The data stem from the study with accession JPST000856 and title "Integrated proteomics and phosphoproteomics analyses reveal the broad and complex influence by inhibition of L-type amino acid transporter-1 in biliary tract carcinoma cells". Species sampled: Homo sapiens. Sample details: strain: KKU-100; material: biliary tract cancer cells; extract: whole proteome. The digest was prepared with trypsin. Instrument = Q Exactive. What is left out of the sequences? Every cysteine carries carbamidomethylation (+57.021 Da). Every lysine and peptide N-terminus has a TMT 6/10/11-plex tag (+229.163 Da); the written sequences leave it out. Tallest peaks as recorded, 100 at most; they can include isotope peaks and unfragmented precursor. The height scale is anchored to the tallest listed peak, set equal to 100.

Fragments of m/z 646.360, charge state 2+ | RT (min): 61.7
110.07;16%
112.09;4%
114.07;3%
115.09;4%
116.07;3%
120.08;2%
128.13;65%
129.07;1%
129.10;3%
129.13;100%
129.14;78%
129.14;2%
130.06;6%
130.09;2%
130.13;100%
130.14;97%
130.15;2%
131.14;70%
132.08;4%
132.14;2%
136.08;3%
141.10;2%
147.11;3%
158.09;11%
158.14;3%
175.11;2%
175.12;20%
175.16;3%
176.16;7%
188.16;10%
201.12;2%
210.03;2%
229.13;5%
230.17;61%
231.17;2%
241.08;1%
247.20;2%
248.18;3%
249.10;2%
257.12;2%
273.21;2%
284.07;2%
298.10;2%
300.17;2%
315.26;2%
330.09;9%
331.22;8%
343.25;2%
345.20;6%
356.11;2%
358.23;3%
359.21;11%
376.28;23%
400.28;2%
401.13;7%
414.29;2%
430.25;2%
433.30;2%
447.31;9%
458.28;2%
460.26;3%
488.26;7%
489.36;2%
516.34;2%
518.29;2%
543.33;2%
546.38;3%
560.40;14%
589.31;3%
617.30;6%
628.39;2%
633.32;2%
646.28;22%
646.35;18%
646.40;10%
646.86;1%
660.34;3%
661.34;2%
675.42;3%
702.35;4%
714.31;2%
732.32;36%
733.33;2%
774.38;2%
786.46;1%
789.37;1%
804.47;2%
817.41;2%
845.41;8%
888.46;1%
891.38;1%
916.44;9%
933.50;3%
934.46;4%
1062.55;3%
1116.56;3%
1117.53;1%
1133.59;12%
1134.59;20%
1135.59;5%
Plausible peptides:
  EEEDLAK, 99%
Mods: only the fixed ones
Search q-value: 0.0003
Protein: Signal transducing adapter molecule 1 (STAM, Q92783)
Species: Homo sapiens
Peak assignments:
376.28: y1+
447.31: y2+
560.40: y3+
675.42: y4+
804.47: y5+
933.50: y6+
359.21: b1+
488.26: b2+
617.30: b3+
732.32: b4+
845.41: b5+
916.44: b6+
786.46: y5-H2O+
714.31: b4-H2O+
331.22: a1+
460.26: a2+
589.31: a3+
817.41: a5+
888.46: a6+
230.17: cleaved tag
128.13: reporter
129.13: reporter
129.14: reporter
129.14: reporter
130.13: reporter
130.14: reporter
130.15: reporter
131.14: reporter
132.14: reporter M+1
231.17: cleaved tag M+1
733.33: b4+ M+1